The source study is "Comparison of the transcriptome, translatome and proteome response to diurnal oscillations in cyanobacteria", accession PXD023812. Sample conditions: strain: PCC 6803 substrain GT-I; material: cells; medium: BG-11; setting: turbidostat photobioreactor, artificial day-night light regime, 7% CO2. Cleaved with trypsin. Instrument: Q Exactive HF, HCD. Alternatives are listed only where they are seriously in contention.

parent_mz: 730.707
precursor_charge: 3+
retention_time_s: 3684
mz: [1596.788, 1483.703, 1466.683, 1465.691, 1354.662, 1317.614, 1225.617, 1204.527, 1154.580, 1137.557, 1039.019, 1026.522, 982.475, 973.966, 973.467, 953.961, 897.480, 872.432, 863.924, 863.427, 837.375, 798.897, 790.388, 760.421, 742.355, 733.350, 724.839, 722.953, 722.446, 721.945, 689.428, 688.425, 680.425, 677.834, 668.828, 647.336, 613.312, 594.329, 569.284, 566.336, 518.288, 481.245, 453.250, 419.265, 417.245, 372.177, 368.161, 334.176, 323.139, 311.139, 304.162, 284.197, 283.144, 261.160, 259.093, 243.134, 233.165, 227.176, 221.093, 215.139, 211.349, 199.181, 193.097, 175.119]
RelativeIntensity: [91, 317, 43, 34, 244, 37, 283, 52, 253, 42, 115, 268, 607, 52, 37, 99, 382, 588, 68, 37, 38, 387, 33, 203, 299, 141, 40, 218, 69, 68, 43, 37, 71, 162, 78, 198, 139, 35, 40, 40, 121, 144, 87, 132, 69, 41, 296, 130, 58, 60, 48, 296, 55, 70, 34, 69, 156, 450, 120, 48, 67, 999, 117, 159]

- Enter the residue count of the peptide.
  18 residues in total.

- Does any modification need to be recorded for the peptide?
  No.

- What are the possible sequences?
  ILGYFIEEAQEHLETLER
Probability correct: 99%

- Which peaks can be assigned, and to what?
  175.119 y1 | 304.162 y2 | 417.245 y3 | 647.336 y5 | 760.421 y6 | 897.480 y7 | 1026.522 y8 | 1154.580 y9 | 1225.617 y10 | 613.312 y10^2+ | 1354.662 y11 | 677.834 y11^2+ | 1483.703 y12 | 742.355 y12^2+ | 1596.788 y13 | 798.897 y13^2+ | 872.432 y14^2+ | 953.961 y15^2+ | 982.475 y16^2+ | 1039.019 y17^2+ | 227.176 b2 | 284.197 b3 | 594.329 b5 | 1137.557 y9-NH3 | 569.284 y9-NH3^2+ | 668.828 y11-H2O^2+ | 1465.691 y12-H2O | 1466.683 y12-NH3 | 733.350 y12-H2O^2+ | 790.388 y13-NH3^2+ | 863.427 y14-H2O^2+ | 863.924 y14-NH3^2+ | 973.467 y16-H2O^2+ | 973.966 y16-NH3^2+ | 199.181 a2 | 566.336 a5 | 193.097 internal GY-CO | 215.139 internal TL | 221.093 internal GY | 233.165 internal FI-CO | 243.134 internal IE | 259.093 internal EE | 261.160 internal FI | 283.144 internal YF-CO | 311.139 internal YF | 334.176 internal LGY | 368.161 internal GYF | 372.177 internal IEE | 481.245 internal LGYF

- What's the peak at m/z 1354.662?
  Assignment for m/z 1354.662: y11, i.e. the last 11 residues (EAQEHLETLER), charge 1+.

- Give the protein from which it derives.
  Sensory transduction histidine kinase (slr0073, Q55788), residues 19 to 36.